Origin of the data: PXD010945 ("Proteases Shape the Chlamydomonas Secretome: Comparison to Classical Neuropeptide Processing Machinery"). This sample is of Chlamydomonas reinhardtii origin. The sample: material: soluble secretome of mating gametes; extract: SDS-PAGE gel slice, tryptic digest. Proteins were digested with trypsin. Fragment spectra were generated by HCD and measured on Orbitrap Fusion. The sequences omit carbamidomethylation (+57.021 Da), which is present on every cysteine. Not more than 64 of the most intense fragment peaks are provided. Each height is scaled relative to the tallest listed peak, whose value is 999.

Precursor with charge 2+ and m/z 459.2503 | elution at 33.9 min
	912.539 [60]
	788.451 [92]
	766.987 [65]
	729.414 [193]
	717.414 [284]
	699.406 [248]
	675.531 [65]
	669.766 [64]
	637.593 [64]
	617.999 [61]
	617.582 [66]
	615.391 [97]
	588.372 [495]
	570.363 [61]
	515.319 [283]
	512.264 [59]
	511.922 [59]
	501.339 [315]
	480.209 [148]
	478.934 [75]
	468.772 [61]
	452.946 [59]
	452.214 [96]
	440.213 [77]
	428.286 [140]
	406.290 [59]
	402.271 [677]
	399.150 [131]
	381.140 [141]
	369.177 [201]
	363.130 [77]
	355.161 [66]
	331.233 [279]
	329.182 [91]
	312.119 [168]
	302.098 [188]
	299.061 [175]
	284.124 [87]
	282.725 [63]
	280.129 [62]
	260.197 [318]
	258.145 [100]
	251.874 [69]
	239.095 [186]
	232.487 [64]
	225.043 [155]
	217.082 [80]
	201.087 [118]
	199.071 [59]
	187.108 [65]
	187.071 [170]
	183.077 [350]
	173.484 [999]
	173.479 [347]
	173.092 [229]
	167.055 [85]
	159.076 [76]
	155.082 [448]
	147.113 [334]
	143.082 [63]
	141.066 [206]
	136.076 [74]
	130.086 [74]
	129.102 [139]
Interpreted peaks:
  129.102 y1-H2O
  130.086 y1-NH3
  147.113 y1
  173.092 a2
  183.077 b2-H2O
  201.087 b2
  258.145 internal-SVA
  260.197 y2
  312.119 b3-H2O
  329.182 internal-SVAA
  331.233 y3
  399.150 b4-H2O
  402.271 y4
  501.339 y5
  570.363 y6-H2O
  588.372 y6
  699.406 y7-H2O
  717.414 y7
  788.451 y8
Call: EAESVAAIK
P(correct): 99%
PTMs: none; Mass error: -0.6 ppm; Matched intensity: 43%; Cleavages seen: 8 of 8; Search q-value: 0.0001; Protein match: Uncharacterized protein (CHLRE_03g207700v5, A8IX41); Order taken from the database: none
Likely interfering peptide: ADDVSPALK (2+, m/z 458.24): b2 187.071, b3 302.098, y4 428.286, y5 515.319, y7 729.414